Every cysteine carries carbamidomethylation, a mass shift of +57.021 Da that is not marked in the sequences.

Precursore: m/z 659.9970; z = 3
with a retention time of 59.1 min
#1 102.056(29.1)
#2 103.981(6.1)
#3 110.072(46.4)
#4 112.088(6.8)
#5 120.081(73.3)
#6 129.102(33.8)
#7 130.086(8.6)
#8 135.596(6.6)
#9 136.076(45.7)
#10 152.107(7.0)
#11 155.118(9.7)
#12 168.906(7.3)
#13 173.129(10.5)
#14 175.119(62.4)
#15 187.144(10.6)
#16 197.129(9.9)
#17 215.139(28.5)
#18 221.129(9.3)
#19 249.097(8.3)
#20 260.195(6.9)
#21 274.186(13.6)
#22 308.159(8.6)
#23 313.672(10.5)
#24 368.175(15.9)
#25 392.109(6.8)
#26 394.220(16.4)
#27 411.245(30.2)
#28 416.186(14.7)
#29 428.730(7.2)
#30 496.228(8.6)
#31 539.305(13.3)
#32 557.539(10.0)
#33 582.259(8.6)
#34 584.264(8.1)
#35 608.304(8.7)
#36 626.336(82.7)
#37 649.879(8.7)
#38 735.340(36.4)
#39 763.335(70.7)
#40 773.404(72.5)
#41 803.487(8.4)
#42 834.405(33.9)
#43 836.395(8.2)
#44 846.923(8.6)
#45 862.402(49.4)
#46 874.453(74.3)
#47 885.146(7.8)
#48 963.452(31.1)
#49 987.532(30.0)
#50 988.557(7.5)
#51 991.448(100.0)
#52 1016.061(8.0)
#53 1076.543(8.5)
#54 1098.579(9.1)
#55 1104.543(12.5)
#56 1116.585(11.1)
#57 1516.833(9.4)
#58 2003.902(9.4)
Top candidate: SGDRPSYVELTFSQHVR [confident, 99%]
Mods: none; Formula: C86H132N26O28; Calculated mass: 1976.9704 Da; Mass error: -0.6 ppm; Matched intensity: 81%; Backbone bonds with an ion: 11 of 16; Taxon: Homo sapiens; Observed mass: 1976.969 Da
Peak annotations:
  175.119 y1
  274.186 y2
  411.245 y3
  539.305 y4
  626.336 y5
  313.672 y5 2+
  773.404 y6
  874.453 y7
  987.532 y8
  1116.585 y9
  416.186 b4
  763.335 b7
  862.402 b8
  991.448 b9
  496.228 b9 2+
  1104.543 b10
  394.220 y3-NH3
  428.730 y7-H2O 2+
  1098.579 y9-H2O
  582.259 b6-H2O
  735.340 a7
  834.405 a8
  963.452 a9
  1076.543 a10
  187.144 int(LT-CO)
  197.129 int(LT-H2O)
  215.139 int(LT)
  102.056 imm(E)
  110.072 imm(H)
  112.088 imm(R-NH3)
  120.081 imm(F)
  136.076 imm(Y)

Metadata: organism=Homo sapiens. The proteins had been digested by trypsin. For these spectra the fragmentation method was HCD.